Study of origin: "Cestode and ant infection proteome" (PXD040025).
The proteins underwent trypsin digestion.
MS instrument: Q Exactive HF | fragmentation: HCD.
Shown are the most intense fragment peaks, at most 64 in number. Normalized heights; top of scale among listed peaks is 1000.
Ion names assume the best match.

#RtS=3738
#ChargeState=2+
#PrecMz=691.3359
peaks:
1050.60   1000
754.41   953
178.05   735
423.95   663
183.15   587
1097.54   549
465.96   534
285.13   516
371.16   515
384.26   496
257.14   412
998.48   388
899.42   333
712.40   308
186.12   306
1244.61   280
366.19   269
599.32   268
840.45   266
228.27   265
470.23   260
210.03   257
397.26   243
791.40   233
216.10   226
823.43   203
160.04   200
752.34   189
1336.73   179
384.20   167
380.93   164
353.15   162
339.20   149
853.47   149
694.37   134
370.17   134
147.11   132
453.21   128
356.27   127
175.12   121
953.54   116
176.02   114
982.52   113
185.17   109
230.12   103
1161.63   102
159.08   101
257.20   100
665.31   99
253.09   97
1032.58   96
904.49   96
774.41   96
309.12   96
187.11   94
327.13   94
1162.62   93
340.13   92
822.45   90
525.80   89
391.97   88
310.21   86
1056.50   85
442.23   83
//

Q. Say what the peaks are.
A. 175.12: y1, 257.14: a2, 285.13: b2, 366.19: b3-H2O, 384.20: b3, 665.31: y6, 752.34: y7, 899.42: y8, 998.48: y9, 1097.54: y10, 1244.61: y11

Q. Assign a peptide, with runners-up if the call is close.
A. HFVVFSSVSC[Carbamidomethyl]GR (99%)

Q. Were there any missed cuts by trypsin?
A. There are none.

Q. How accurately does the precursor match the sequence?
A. Referenced to the computed m/z of 691.3377, the error is -2.6 ppm.

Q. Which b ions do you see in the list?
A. b2 and b3.

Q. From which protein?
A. LOW QUALITY PROTEIN: fatty acid synthase-like (LOC112452866, A0A6J1PI85, Temnothorax curvispinosus), residues 1533 to 1544 (shared; other genes: 21).